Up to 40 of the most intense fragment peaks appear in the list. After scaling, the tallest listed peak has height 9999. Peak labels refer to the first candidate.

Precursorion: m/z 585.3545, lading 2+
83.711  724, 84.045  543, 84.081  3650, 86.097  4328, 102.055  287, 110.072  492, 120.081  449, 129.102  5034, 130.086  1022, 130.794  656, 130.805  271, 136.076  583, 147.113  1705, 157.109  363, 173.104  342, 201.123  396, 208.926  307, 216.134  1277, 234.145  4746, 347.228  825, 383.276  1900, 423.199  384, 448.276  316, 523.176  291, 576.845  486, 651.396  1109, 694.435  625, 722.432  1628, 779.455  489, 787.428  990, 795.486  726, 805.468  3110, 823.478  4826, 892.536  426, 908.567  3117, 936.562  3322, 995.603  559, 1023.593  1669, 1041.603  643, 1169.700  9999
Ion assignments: immonium K-NH3 (84.081); immonium L/I (86.097); y1-H2O (129.102); y1-NH3 (130.086); y1 (147.113); int(IS) (201.123); y2-H2O (216.134); y2 (234.145); y3 (347.228); b3 (383.276); y4 (448.276); prec-NH3++ (576.845); b6 (651.396); a7 (694.435); b7 (722.432); y8 (787.428); a8 (795.486); b8-H2O (805.468); b8 (823.478); a9 (908.567); b9 (936.562); a10 (995.603); b10 (1023.593); prec (1169.700)
Likeliest peptide: RLLPGNATISK [99%]
PTMs: none; Chemical formula: C51H92N16O15; Calculated monoisotopic mass: 1168.6928 Da; Mass error: +1.4 ppm; Backbone bonds with an ion: 6 of 10; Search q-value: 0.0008; Protein: Protein mono-ADP-ribosyltransferase PARP14 (PARP14, Q460N5); Organism: Homo sapiens; Measured neutral mass: 1168.694 Da

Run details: Derived from Homo sapiens. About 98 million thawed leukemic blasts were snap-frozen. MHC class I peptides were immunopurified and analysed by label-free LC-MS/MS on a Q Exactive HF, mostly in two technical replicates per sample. The workflow contained no protease digestion step. Acquisition was done on Q Exactive HF.